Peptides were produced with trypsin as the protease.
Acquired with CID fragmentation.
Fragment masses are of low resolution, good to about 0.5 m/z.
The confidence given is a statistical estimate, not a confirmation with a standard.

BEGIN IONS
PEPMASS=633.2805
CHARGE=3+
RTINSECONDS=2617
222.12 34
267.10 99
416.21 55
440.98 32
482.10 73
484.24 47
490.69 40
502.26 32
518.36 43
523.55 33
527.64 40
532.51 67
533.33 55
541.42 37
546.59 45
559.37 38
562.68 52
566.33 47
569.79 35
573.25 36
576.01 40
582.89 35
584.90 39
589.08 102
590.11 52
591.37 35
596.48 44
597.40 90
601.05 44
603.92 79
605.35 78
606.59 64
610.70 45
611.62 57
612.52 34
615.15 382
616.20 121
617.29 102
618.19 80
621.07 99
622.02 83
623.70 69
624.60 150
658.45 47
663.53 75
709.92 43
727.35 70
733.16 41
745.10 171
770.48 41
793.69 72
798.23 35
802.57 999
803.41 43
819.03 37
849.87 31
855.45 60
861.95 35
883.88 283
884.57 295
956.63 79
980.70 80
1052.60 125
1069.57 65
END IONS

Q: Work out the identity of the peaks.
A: {"267.10": "a2", "484.24": "y4", "573.25": "b4", "663.53": "y12(2+)", "745.10": "y13(2+)", "770.48": "y7", "802.57": "y14(2+)", "883.88": "y15(2+)"}

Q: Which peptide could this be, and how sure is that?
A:
1. MYDYDETPINDGHSLK [0.99]

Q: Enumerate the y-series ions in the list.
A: y4, y7, y12, y13, y14 and y15.

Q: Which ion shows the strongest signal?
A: Peak m/z 802.57 -> y14(2+): the last 14 residues (DYDETPINDGHSLK), charge 2+.